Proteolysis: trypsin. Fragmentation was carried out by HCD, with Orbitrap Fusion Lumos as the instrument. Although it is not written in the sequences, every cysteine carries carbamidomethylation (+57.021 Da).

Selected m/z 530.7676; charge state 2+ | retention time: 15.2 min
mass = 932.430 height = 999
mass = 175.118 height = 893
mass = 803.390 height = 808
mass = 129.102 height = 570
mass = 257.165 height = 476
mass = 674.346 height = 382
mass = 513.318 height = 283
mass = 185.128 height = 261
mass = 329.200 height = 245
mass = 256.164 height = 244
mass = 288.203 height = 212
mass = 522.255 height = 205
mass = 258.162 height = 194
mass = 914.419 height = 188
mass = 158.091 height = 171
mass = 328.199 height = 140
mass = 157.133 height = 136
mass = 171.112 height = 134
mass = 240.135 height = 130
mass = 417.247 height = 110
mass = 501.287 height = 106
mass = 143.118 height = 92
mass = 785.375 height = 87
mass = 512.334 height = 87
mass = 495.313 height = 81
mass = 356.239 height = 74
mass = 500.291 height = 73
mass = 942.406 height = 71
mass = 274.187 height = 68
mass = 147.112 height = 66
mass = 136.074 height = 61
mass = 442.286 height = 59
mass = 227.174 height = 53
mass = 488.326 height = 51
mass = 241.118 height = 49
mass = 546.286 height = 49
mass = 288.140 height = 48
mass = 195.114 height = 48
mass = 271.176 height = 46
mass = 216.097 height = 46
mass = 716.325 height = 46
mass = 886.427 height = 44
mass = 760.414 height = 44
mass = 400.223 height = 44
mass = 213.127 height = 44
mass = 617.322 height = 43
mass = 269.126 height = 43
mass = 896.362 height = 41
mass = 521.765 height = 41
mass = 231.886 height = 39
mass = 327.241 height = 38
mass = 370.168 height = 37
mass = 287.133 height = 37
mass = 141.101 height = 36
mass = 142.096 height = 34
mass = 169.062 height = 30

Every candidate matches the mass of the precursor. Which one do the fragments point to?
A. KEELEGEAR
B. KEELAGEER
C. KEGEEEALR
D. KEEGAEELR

D. The matched b and y ions number 5 for A, 5 for B, 7 for C and 9 for D.

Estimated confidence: 99%
Identified fragments: 158.09 (y1-NH3), 175.12 (y1), 240.14 (b2-H2O), 241.12 (b2-NH3), 271.18 (y2-NH3), 288.20 (y2), 370.17 (b3-NH3), 400.22 (y3-NH3), 417.25 (y3), 521.77 (p-H2O^2+), 522.26 (p-NH3^2+), 546.29 (y4), 617.32 (y5), 674.35 (y6), 785.38 (y7-H2O), 803.39 (y7), 886.43 (b8), 914.42 (y8-H2O), 932.43 (y8)